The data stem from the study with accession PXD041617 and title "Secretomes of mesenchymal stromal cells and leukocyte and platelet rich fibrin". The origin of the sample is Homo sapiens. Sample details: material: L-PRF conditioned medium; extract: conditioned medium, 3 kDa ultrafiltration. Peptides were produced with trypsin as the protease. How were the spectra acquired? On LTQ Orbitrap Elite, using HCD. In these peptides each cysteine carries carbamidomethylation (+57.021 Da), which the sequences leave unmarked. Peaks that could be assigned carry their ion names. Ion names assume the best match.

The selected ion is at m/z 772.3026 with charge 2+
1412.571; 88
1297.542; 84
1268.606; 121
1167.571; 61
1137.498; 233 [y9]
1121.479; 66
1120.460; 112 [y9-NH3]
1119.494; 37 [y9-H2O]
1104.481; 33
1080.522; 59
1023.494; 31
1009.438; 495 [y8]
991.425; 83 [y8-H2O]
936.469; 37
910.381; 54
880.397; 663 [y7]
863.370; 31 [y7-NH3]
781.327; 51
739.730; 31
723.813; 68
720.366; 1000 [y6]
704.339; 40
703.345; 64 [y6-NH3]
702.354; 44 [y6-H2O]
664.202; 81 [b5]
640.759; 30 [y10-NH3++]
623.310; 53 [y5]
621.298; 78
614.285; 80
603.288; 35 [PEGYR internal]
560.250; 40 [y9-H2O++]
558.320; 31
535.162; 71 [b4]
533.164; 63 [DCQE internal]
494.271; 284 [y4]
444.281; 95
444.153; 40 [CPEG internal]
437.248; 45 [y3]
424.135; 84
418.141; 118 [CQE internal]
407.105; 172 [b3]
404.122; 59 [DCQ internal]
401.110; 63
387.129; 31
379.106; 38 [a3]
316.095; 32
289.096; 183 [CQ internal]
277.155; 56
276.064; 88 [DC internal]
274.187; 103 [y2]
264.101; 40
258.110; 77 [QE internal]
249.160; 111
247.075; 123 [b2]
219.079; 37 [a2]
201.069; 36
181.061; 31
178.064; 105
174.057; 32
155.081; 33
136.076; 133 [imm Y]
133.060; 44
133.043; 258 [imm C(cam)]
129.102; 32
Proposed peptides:
- MDCQECPEGYRV | 0.99
Chemical formula: C61H94N18O23S3 | Calculated monoisotopic mass: 1542.5901 Da | Mass error: +0.3 ppm | Backbone bonds with an ion: 9 of 11 | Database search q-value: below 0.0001 | Taxon: Homo sapiens | Precursor neutral mass: 1542.591 Da | Stretches of unproven order: M1-D2, R11-V12